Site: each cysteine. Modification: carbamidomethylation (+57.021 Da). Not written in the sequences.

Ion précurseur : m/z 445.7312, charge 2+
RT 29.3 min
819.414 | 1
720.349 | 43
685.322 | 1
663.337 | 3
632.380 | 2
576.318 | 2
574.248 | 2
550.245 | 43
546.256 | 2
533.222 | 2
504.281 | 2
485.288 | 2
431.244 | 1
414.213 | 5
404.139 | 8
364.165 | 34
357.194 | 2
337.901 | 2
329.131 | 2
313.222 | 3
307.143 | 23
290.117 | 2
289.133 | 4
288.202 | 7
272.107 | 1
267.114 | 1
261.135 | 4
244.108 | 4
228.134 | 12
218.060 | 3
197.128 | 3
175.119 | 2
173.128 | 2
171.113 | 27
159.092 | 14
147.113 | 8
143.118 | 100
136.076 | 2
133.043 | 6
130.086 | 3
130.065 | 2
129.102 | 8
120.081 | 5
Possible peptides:
1. AVGIWGCK, 0.99
Modified residues: only the fixed ones
Formula: C40H63N11O10S
Calculated mass: 889.4480 Da
Precursor mass error: -0.2 ppm
Matched intensity: 86%
Bonds covered: 7 of 7
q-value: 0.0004
Source protein: Large ribosomal subunit protein eL43y (RPL37AC, Q8RXU5)
Protein's organism: Arabidopsis thaliana
Residues the ladder does not order: none
Peaks accounted for:
819.414 | 1 y7
720.349 | 43 y6
685.322 | 1 none
663.337 | 3 none
632.380 | 2 none
576.318 | 2 none
574.248 | 2 none
550.245 | 43 y4
546.256 | 2 none
533.222 | 2 y4-NH3
504.281 | 2 none
485.288 | 2 none
431.244 | 1 none
414.213 | 5 GIWG internal
404.139 | 8 WGC internal
364.165 | 34 y3
357.194 | 2 GIW internal
337.901 | 2 none
329.131 | 2 none
313.222 | 3 none
307.143 | 23 y2
290.117 | 2 y2-NH3
289.133 | 4 y2-H2O
288.202 | 7 none
272.107 | 1 none
267.114 | 1 y4-NH3^2
261.135 | 4 none
244.108 | 4 WG internal
228.134 | 12 b3
218.060 | 3 GC internal
197.128 | 3 none
175.119 | 2 none
173.128 | 2 none
171.113 | 27 b2
159.092 | 14 W immonium
147.113 | 8 y1
143.118 | 100 a2
136.076 | 2 none
133.043 | 6 C(cam) immonium
130.086 | 3 y1-NH3
130.065 | 2 none
129.102 | 8 y1-H2O
120.081 | 5 none

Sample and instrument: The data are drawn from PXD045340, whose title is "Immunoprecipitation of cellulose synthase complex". The sample derives from Arabidopsis thaliana. Sample conditions: material: seedlings; genotype: expressing LTi6b-GFP; treatment: control bait LTi6b-GFP; time: 10 days old; extract: GFP-Trap immunoprecipitation, on-bead trypsin digest. The protein sample was treated with trypsin for digestion. The mass spectrometer used was Q Exactive, with HCD as the fragmentation method.